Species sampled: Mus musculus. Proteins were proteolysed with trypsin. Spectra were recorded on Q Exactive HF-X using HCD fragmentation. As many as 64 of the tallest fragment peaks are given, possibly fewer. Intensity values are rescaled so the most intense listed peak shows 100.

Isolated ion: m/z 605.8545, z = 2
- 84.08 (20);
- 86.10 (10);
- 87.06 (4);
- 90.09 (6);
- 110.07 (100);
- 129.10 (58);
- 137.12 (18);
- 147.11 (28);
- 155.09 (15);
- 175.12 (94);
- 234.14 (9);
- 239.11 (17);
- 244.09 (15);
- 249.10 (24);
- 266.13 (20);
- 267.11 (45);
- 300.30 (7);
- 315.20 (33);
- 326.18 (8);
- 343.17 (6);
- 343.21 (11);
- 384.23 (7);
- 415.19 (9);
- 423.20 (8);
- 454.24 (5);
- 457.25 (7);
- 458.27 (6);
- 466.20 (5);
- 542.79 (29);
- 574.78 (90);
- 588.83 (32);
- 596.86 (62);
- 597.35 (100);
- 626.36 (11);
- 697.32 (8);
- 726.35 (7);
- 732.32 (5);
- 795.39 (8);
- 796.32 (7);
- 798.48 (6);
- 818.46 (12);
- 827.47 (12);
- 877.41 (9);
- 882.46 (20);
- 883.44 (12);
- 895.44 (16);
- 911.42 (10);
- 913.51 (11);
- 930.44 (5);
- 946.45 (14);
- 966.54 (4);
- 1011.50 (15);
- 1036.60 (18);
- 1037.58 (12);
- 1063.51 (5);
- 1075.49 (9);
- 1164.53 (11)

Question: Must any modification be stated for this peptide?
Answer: No, none.

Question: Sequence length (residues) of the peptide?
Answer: 10 residues in total.

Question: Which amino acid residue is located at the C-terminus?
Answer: Arginine, i.e. R.

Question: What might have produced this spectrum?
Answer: QVRIEKNPAR
Match probability: 99%

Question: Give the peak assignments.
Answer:
175.12: y1
343.21: y3
457.25: y4
827.47: y7
384.23: b3
626.36: b5
1036.60: b9
326.18: y3-NH3
966.54: y8-NH3
597.35: prec-NH3²⁺
84.08: imm(K-NH3)
86.10: imm(L/I)
87.06: imm(N)

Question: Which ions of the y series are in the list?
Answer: y1, y3, y4 and y7.

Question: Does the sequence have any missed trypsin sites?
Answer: Yes, 2; the enzyme did not cut after R3 and K6.

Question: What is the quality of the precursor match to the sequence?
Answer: We calculate m/z 605.8544, so the error is +0.2 ppm.